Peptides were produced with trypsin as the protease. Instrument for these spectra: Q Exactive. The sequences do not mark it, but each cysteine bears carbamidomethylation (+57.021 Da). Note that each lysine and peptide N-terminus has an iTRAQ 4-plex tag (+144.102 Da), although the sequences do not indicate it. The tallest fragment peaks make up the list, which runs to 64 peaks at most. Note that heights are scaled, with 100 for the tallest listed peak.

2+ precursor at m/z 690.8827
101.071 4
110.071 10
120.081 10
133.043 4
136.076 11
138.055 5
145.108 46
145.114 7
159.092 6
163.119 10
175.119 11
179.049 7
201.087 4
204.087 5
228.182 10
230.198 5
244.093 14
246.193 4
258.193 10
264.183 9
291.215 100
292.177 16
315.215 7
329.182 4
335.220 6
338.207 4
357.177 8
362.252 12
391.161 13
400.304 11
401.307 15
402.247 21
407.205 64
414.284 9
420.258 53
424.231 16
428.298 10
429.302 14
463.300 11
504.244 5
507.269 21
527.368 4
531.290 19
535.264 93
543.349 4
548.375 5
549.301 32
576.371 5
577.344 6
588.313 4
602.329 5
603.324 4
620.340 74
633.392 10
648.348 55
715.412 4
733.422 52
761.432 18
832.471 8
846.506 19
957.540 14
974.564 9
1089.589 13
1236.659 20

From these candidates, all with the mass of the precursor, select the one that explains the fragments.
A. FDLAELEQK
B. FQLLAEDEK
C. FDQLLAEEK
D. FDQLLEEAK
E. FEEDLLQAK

Final answer: C, FDQLLAEEK. In terms of matched b and y ions, the counts are 5 for A, 4 for B, 14 for C, 12 for D and 4 for E.

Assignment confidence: high
Identified fragments: 291.22: y1 +K, 420.26: y2 +E, 549.30: y3 +E, 620.34: y4 +A, 733.42: y5 +L, 846.51: y6 +L, 974.56: y7 +Q, 1089.59: y8 +D, 292.18: b1 +F, 407.21: b2 +D, 535.26: b3 +Q, 648.35: b4 +L, 761.43: b5 +L, 832.47: b6 +A, 402.25: y2-H2O, 531.29: y3-H2O, 602.33: y4-H2O, 715.41: y5-H2O, 957.54: y7-NH3, 264.18: a1, 507.27: a3, 201.09: int AE, 244.09: int DQ, 357.18: int DQL, 101.07: immonium Q, 120.08: immonium F, 145.11: whole tag